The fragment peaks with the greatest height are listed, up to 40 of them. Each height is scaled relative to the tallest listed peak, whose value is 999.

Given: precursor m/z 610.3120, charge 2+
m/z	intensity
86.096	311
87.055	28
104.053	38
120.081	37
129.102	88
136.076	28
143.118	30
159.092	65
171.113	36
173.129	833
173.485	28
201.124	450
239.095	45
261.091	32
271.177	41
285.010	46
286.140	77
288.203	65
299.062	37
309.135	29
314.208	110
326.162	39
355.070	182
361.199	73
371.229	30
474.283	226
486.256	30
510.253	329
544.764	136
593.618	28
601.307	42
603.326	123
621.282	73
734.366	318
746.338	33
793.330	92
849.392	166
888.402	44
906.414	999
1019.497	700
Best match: SLLGDMEWRL
Posterior probability: 99%
Alternatives: none
Monoisotopic mass: 1218.6067 Da; Precursor mass error: +2.3 ppm; Organism: Homo sapiens; Measured neutral mass: 1218.609 Da; Order not fixed by the main ion series: S1-L2
Labelled peaks:
  86.10 imm(L/I)
  104.05 imm(M)
  143.12 internal LG-CO
  159.09 imm(W)
  171.11 internal LG
  173.13 a(2)
  201.12 b(2)
  261.09 internal ME
  271.18 y(2)-NH3
  286.14 internal LGD
  288.20 y(2)
  314.21 b(3)
  371.23 b(4)
  474.28 y(3)
  486.26 b(5)
  510.25 y(8)++
  544.76 b(9)++
  601.31 prec-H2O++
  603.33 y(4)
  734.37 y(5)
  746.34 b(7)
  849.39 y(6)
  888.40 y(7)-H2O
  906.41 y(7)
  1019.50 y(8)

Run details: This one is from Homo sapiens. Sample conditions: run type: fraction series; strain: SK-N-MC expressing HLA-A*02:01; material: cells; health: Ewing sarcoma; treatment: interferon gamma; dose: 100 IU/mL; time: 24 h; extract: HLA class I peptides (bb7.2 immunoprecipitation); fraction: 3. There was no protease digestion in this experiment. Acquired on Orbitrap Fusion with HCD.